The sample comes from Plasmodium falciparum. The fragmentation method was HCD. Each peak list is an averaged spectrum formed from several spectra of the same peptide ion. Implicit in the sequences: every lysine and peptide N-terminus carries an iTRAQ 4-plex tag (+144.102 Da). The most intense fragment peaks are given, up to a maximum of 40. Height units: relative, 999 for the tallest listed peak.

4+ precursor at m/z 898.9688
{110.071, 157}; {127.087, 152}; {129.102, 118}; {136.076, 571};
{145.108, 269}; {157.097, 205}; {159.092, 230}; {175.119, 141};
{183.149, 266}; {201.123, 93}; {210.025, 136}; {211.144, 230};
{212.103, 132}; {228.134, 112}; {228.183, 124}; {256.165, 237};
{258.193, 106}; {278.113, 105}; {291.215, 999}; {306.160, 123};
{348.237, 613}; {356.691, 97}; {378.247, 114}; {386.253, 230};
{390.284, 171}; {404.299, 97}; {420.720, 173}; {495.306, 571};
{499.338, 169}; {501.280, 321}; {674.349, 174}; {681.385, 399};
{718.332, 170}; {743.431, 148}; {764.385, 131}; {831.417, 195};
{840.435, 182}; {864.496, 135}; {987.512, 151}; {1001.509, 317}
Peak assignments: y1 +K 291.215; y2 +G 348.237; y3 +F 495.306; y4 +W 681.385; b1 +L 258.193; b2 +Q 386.253; b3 +I 499.338; b10++ 743.431; b12++ +IE 864.496; LN internal 228.134; YN internal 278.113; Imm-Y 136.076; Imm-W 159.092; whole tag 145.108
Sequence: LQITQEELNKIEYTEGSEQYNIWFGK
Probability correct: 90%
Alternatives: -
Elemental formula: C155[13C]9H250N37[15N]3O50 | Calculated monoisotopic mass: 3591.8462 Da | Cleavages seen: 9 of 25 | Order taken from the database: T4-K10, I11-E12, Y13-I22